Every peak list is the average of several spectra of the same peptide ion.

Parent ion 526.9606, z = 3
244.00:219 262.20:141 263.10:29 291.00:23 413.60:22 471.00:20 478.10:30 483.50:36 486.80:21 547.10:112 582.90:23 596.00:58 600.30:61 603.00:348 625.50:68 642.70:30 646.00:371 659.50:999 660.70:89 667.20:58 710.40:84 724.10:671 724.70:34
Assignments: 659.50 -> b12 2+ | 724.10 -> b13 2+ | 603.00 -> b11 2+ | 244.00 -> y2-H2O or b5 2+ | 262.20 -> y2 | 547.10 -> y9 2+ | 625.50 -> y5 | 600.30 -> b6 | 478.10 -> b9 2+
ID: AMLNGILLQHLLEN [good]
Intensity explained: 75% | Source protein: DNA-binding transcriptional dual regulator NagC (nagC, P0AF20) | Protein's organism: Escherichia coli | Order taken from the database: A1-G5, L7-Q9, H10-L11

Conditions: Source species: Escherichia coli. Method used for fragmentation: CID. Expect fragment mass errors of up to 0.5 m/z.